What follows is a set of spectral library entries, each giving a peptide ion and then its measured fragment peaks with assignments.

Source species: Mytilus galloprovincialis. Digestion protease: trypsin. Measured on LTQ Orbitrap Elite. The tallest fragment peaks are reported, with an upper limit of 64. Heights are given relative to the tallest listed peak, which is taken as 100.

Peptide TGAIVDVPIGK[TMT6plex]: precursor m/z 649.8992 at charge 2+
<pre>
    157.134,9 "internal-AI-CO"
    159.077,49 "b_2"
    176.160,2
    183.149,6 "internal-PI-CO"
    185.092,8
    185.129,5 "internal-AI"
    185.165,5 "internal-IV-CO"
    187.108,4 "internal-VD-CO"
    197.128,2 "internal-VP"
    211.144,2 "internal-PI"
    212.104,2 "b_3-H2O"
    213.123,2
    213.160,4 "internal-IV"
    215.103,5 "internal-VD"
    230.114,82 "b_3"
    230.170,19 "intact tag"
    240.134,3
    241.119,2
    242.150,3 "internal-GAI"
    253.242,16
    253.254,17
    255.248,20
    255.261,14
    257.268,19
    258.145,2
    259.262,21
    259.275,16
    268.166,2 "internal-PIG"
    284.161,8
    299.135,2
    301.189,2
    314.172,2 "internal-VDV"
    315.203,16 "a_4"
    316.151,2
    325.188,1 "b_4-H2O"
    328.187,11 "internal-IVD"
    329.182,3
    343.198,12 "b_4"
    345.141,4
    355.160,3
    373.172,3
    376.276,11 "y_1"
    397.245,2
    399.224,2 "internal-AIVD"
    401.240,2
    414.272,2 "a_5"
    416.214,3
    426.199,2
    432.294,1
    433.298,45 "y_2"
    442.267,2 "b_5"
    444.209,6
    539.285,2 "b_6-H2O"
    546.382,19 "y_3"
    556.367,4
    557.293,2 "b_6"
    595.272,2
    625.423,2 "y_4-H2O"
    642.434,3
    643.435,100 "y_4"
    742.504,9 "y_5"
    857.530,8 "y_6"
    956.599,8 "y_7"
    975.467,1
</pre>
Confidence in the match: 99%

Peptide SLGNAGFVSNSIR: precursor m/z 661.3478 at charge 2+
<pre>
    120.081,20 "immonium F"
    136.076,8
    145.061,5
    158.093,11 "y_1-NH3"
    172.071,15
    173.128,100 "a_2"
    175.119,41 "y_1"
    177.103,7
    186.088,5
    201.124,26 "b_2"
    202.082,12
    205.098,5
    230.170,41
    231.097,12
    243.109,15 "internal-GNA"
    251.248,40
    253.242,40
    253.254,54
    255.110,8
    255.207,5
    255.249,68
    255.261,30
    257.255,53
    258.146,6 "b_3"
    259.261,36
    259.274,43
    261.091,6
    271.104,8 "internal-SNS-H2O"
    271.178,6 "y_2-NH3"
    283.104,9
    288.204,6 "y_2"
    289.087,7
    289.115,7 "internal-SNS"
    357.177,5
    358.210,5 "y_3-NH3"
    376.276,25
    395.169,5
    402.177,5
    424.153,7
    430.173,6
    432.230,7
    443.226,5 "b_5"
    449.167,6
    472.254,7 "y_4-NH3"
    489.276,5 "y_4"
    505.319,5
    563.272,5
    576.309,19 "y_5"
    675.380,24 "y_6"
    692.309,5
    796.367,6
    822.449,9 "y_7"
    879.469,45 "y_8"
    900.522,6
    950.504,12 "y_9"
    960.490,8
    965.379,16
    1034.675,6
    1104.542,9 "y_11-NH3"
    1121.577,14 "y_11"
    1135.513,6
    1164.507,18
    1167.523,32
    1330.045,5
</pre>
Confidence in the match: 99%

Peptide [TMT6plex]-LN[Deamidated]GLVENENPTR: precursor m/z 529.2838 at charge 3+
<pre>
    112.112,4
    116.071,4
    136.076,9
    171.113,5 "internal-GL"
    175.119,21 "y_1"
    181.062,5
    199.072,4
    199.109,4 "internal-PT"
    201.124,6
    203.119,24
    225.197,12
    226.083,13 "internal-EN-H2O"
    230.170,28 "intact tag"
    244.094,9 "internal-EN"
    253.242,18
    253.255,16
    255.249,16
    257.256,9
    257.268,13
    259.140,11 "y_2-NH3"
    259.262,15
    259.275,12
    315.261,11 "a_1"
    343.255,10 "b_1"
    356.194,26 "y_3-NH3"
    359.214,5
    373.220,38 "y_3"
    376.278,9
    453.208,4
    458.281,44 "b_2"
    470.236,14 "y_4-NH3"
    473.330,6
    487.263,19 "y_4"
    487.307,6 "a_3"
    515.303,100 "b_3"
    598.295,7 "y_5-H2O"
    600.393,88 "a_4"
    616.306,8 "y_5"
    626.290,6
    628.388,90 "b_4"
    699.458,9 "a_5"
    713.324,6 "y_6-NH3"
    727.455,18 "b_5"
    730.350,27 "y_6"
    784.116,4
    835.507,4
    841.376,7 "y_7-H2O"
    842.363,11 "y_7-NH3"
    856.497,11 "b_6"
    859.389,23 "y_7"
    870.352,5
    874.177,4
    887.656,4
    928.699,4
    962.240,5
    970.540,6 "b_7"
    974.787,5
    1093.789,4
    1136.563,4
    1255.298,5
    1444.940,5
    1455.472,6
    1561.192,6
    1590.086,6
</pre>
Confidence in the match: 99%

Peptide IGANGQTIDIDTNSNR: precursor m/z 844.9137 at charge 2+
<pre>
    101.070,14 "immonium Q"
    158.092,12 "y_1-NH3"
    169.061,5
    171.113,60 "b_2"
    172.072,19 "internal-NG"
    175.119,34 "y_1"
    183.113,9
    185.092,5
    187.144,12
    189.098,9
    197.128,7
    198.088,6 "internal-TN-H2O"
    201.123,13 "internal-ID-CO"
    202.082,6 "internal-NS"
    212.103,6
    216.098,5 "internal-TN"
    229.118,12 "internal-ID"
    240.134,5
    242.150,13 "b_3"
    243.109,22 "internal-GAN"
    255.109,8
    270.108,6
    272.135,15 "y_2-NH3"
    281.124,7
    283.103,12
    285.228,9
    289.162,11 "y_2"
    300.130,30 "internal-NGQ"
    311.171,18
    330.166,15 "internal-TID"
    339.166,6 "b_4-NH3"
    344.144,6 "internal-DID"
    349.114,6
    356.192,5 "b_4"
    359.167,8 "y_3-NH3"
    366.141,12
    368.193,7
    371.167,23 "internal-ANGQ"
    376.194,11 "y_3"
    383.167,6
    411.162,6
    413.215,6 "b_5"
    456.183,6
    473.209,11 "y_4-NH3"
    479.224,5
    490.237,11 "y_4"
    537.241,7
    547.259,8
    563.231,5
    574.256,11 "y_5-NH3"
    591.284,100 "y_5"
    689.286,9 "y_6-NH3"
    706.311,38 "y_6"
    801.388,5 "y_7-H2O"
    819.396,71 "y_7"
    917.397,8 "y_8-NH3"
    934.422,78 "y_8"
    944.405,5
    1047.506,39 "y_9"
    1104.528,9
    1148.552,52 "y_10"
    1259.581,10 "y_11-NH3"
    1276.618,5 "y_11"
    1333.630,17 "y_12"
</pre>
Confidence in the match: 99%

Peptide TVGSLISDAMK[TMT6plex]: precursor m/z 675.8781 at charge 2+
<pre>
    101.070,4
    110.071,6
    120.080,3
    145.061,4 "internal-GS"
    155.118,4
    157.097,3 "internal-VG"
    162.102,3
    173.128,100 "a_2"
    183.113,3 "b_2-H2O"
    186.152,2
    188.160,2
    197.128,2
    199.180,5
    201.123,49 "b_2"
    203.066,2 "internal-SD"
    212.139,3
    215.138,4
    226.118,7 "internal-VGS-H2O"
    230.150,2 "a_3"
    230.170,43 "intact tag"
    240.134,21 "b_3-H2O"
    241.190,5
    244.129,6 "internal-VGS"
    253.241,31
    253.254,24
    255.205,6
    255.248,35
    255.260,27
    257.267,45
    258.145,21 "b_3"
    259.262,33
    259.274,40
    269.186,4
    274.103,3 "internal-SDA"
    284.160,2
    288.202,2
    300.154,2
    309.156,3
    316.149,2 "internal-ISD"
    317.180,2 "a_4"
    323.171,2
    327.166,17 "b_4-H2O"
    339.201,2
    341.181,7
    345.177,12 "b_4"
    351.311,3
    376.275,31 "y_1"
    412.255,5
    422.241,4
    430.265,4
    440.249,4 "b_5-H2O"
    507.316,19 "y_2"
    561.303,2
    578.353,40 "y_3"
    621.406,3
    693.379,18 "y_4"
    762.396,2 "y_5-H2O"
    779.406,2
    780.411,63 "y_5"
    875.480,3 "y_6-H2O"
    893.497,19 "y_6"
    1006.566,4
    1093.590,2
    1150.625,5 "y_9"
</pre>
Confidence in the match: 99%